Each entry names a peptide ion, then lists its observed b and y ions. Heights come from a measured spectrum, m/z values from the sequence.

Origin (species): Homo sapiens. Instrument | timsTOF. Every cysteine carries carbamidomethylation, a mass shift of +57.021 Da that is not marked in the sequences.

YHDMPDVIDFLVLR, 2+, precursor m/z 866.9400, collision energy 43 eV
301.130 / 49 (b2)
416.156 / 75 (b3)
547.197 / 36 (b4)
647.424 / 100 (y5)
858.345 / 49 (b7)
875.535 / 49 (y7)
974.603 / 28 (y8)
1089.630 / 35 (y9)
1186.683 / 74 (y10)
1432.750 / 25 (y12)

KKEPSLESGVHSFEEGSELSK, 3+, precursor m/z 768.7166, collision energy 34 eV
347.229 / 61 (y3)
386.240 / 82 (b3)
625.288 / 84 (y11++)
749.368 / 27 (y7)
914.939 / 72 (b17++)
959.955 / 22 (y18++)
979.461 / 100 (b18++)
1024.476 / 60 (y19++)
1025.479 / 37 (y9)
1036.003 / 69 (b19++)
1055.573 / 79 (b10)
1088.524 / 60 (y20++)
1112.511 / 70 (y10)
1192.632 / 55 (b11)

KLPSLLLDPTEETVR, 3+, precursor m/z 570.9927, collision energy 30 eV
383.265 / 74 (b7++)
416.214 / 100 (y7++)
504.278 / 66 (y4)
539.355 / 83 (b5)
633.320 / 62 (y5)
652.439 / 20 (b6)
734.368 / 41 (y6)
735.396 / 70 (y13++)
765.523 / 62 (b7)
831.421 / 82 (y7)
880.550 / 55 (b8)
946.448 / 64 (y8)

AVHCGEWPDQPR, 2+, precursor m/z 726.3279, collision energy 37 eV
308.172 / 46 (b3)
612.310 / 76 (y5)
654.266 / 92 (b6)
798.389 / 30 (y6)
840.346 / 81 (b7)
927.432 / 31 (y7)
984.453 / 100 (y8)
1052.425 / 44 (b9)
1144.484 / 47 (y9)

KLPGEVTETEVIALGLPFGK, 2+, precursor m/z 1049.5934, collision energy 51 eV
351.203 / 79 (y3)
448.255 / 58 (y4)
618.361 / 100 (y6)
725.419 / 40 (b7)
731.445 / 66 (y7)
802.482 / 49 (y8)
915.566 / 68 (y9)
955.509 / 89 (b9)
1143.677 / 48 (y11)
1480.826 / 58 (b14)

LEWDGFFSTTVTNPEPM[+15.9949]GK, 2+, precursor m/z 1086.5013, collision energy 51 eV
448.222 / 69 (y4)
544.240 / 71 (b4)
601.262 / 47 (b5)
674.318 / 23 (y6)
748.330 / 100 (b6)
788.361 / 56 (y7)
889.408 / 67 (y8)
895.398 / 64 (b7)
982.430 / 66 (b8)
988.477 / 9 (y9)
1277.604 / 43 (y12)
1424.673 / 56 (y13)
1571.741 / 36 (y14)
1628.762 / 39 (y15)

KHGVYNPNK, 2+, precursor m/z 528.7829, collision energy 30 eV
266.161 / 94 (b2)
323.183 / 52 (b3)
358.208 / 99 (y3)
472.251 / 100 (y4)
635.315 / 60 (y5)
699.357 / 78 (b6)
791.405 / 32 (y7)
796.410 / 45 (b7)
910.453 / 49 (b8)
928.464 / 43 (y8)

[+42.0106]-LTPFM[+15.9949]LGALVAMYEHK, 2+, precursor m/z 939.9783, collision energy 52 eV
284.172 / 52 (y2)
576.278 / 25 (y4)
707.318 / 77 (y5)
778.355 / 72 (y6)
877.424 / 26 (y7)
990.508 / 41 (y8)
1061.545 / 100 (y9)
1118.566 / 39 (y10)
1231.650 / 44 (y11)

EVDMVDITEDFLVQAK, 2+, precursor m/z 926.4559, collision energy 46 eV
218.150 / 23 (y2)
229.118 / 48 (b2)
344.145 / 100 (b3)
346.208 / 49 (y3)
445.277 / 28 (y4)
475.186 / 22 (b4)
558.361 / 21 (y5)
574.254 / 54 (b5)
689.281 / 11 (b6)
705.429 / 3 (y6)
802.365 / 17 (b7)
820.456 / 8 (y7)
903.413 / 7 (b8)
949.499 / 27 (y8)
1050.547 / 37 (y9)
1163.631 / 34 (y10)
1278.658 / 7 (y11)
1377.726 / 11 (y12)
1508.766 / 10 (y13)

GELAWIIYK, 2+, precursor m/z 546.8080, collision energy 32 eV
300.155 / 61 (b3)
310.176 / 80 (y2)
423.260 / 43 (y3)
536.344 / 100 (y4)
722.424 / 90 (y5)
783.440 / 44 (b7)
793.461 / 59 (y6)
906.545 / 54 (y7)

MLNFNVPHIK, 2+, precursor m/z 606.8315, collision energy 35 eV
245.132 / 45 (b2)
359.175 / 41 (b3)
397.256 / 41 (y3)
494.309 / 100 (y4)
593.377 / 39 (y5)
620.286 / 44 (b5)
707.420 / 54 (y6)
854.488 / 51 (y7)
968.531 / 67 (y8)
1081.615 / 43 (y9)

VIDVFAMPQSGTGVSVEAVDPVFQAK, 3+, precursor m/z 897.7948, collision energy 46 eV
328.187 / 29 (b3)
346.208 / 19 (y3)
427.255 / 23 (b4)
493.277 / 48 (y4)
552.290 / 19 (y10++)
574.324 / 19 (b5)
592.345 / 18 (y5)
645.340 / 18 (y12++)
645.361 / 23 (b6)
689.398 / 100 (y6)
776.401 / 28 (b7)
804.425 / 35 (y7)
903.493 / 42 (y8)
958.492 / 15 (y19++)
974.531 / 19 (y9)
1001.512 / 19 (b9)
1024.012 / 17 (y20++)
1059.530 / 8 (y21++)
1103.573 / 40 (y10)
1145.566 / 14 (b11)
1202.642 / 15 (y11)
1246.614 / 12 (b12)
1289.674 / 17 (y12)
1445.763 / 4 (y14)

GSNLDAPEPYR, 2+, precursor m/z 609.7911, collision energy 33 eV
259.104 / 13 (b3)
338.182 / 10 (y2)
372.188 / 18 (b4)
435.235 / 36 (y3)
487.215 / 7 (b5)
558.252 / 14 (b6)
564.278 / 26 (y4)
661.330 / 79 (y5)
732.367 / 83 (y6)
847.394 / 100 (y7)
960.479 / 15 (y8)
1074.521 / 8 (y9)